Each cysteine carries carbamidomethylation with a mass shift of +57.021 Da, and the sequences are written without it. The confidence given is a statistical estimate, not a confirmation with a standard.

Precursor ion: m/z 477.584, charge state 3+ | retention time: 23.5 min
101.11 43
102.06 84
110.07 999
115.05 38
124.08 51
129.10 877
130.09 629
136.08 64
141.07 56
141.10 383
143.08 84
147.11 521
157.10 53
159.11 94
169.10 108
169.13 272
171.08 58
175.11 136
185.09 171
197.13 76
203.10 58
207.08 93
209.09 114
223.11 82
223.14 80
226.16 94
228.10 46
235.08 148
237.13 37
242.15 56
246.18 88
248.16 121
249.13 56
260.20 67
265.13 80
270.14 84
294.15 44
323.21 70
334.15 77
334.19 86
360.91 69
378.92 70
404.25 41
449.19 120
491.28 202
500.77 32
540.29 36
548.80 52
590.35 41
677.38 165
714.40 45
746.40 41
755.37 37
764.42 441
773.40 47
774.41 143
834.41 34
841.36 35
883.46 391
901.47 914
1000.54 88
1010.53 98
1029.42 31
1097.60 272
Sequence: M(ox)SVPVHSSVSGTVK (high)
Molecular formula: C60H103N17O21S | Theoretical neutral mass: 1429.7235 Da | Explained intensity: 69% | Backbone bonds with an ion: 11 of 13 | Source protein: Ion-translocating oxidoreductase complex subunit C (rnfC, A0A0B7GX01) | Protein positions: 68-81 | Measured neutral mass: 1429.730 Da
Identified fragments:
101.11 43 imm. K
102.06 84 unassigned
110.07 999 imm. H
115.05 38 unassigned
124.08 51 unassigned
129.10 877 y1-H2O
130.09 629 y1-NH3
136.08 64 unassigned
141.07 56 unassigned
141.10 383 unassigned
143.08 84 unassigned
147.11 521 y1
157.10 53 unassigned
159.11 94 unassigned
169.10 108 unassigned
169.13 272 internal-VP-CO
171.08 58 b2-CH4SO
175.11 136 unassigned
185.09 171 unassigned
197.13 76 internal-VP
203.10 58 unassigned
207.08 93 a2
209.09 114 unassigned
223.11 82 unassigned
223.14 80 unassigned
226.16 94 unassigned
228.10 46 unassigned
235.08 148 b2
237.13 37 y5-H2O++
242.15 56 unassigned
246.18 88 y2
248.16 121 unassigned
249.13 56 unassigned
260.20 67 unassigned
265.13 80 unassigned
270.14 84 b3-CH4SO
294.15 44 unassigned
323.21 70 unassigned
334.15 77 b3
334.19 86 internal-PVH
360.91 69 unassigned
378.92 70 unassigned
404.25 41 y4
449.19 120 unassigned
491.28 202 y5
500.77 32 y10++
540.29 36 y11-H2O++
548.80 52 unassigned
590.35 41 y6
677.38 165 y7
714.40 45 unassigned
746.40 41 y8-H2O
755.37 37 unassigned
764.42 441 y8
773.40 47 unassigned
774.41 143 unassigned
834.41 34 unassigned
841.36 35 unassigned
883.46 391 y9-H2O
901.47 914 y9
1000.54 88 y10
1010.53 98 unassigned
1029.42 31 unassigned
1097.60 272 y11

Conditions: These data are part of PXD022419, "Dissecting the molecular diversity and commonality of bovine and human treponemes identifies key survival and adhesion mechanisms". Sample details: material: cell pellet. Digested with trypsin. Data acquired on Q Exactive.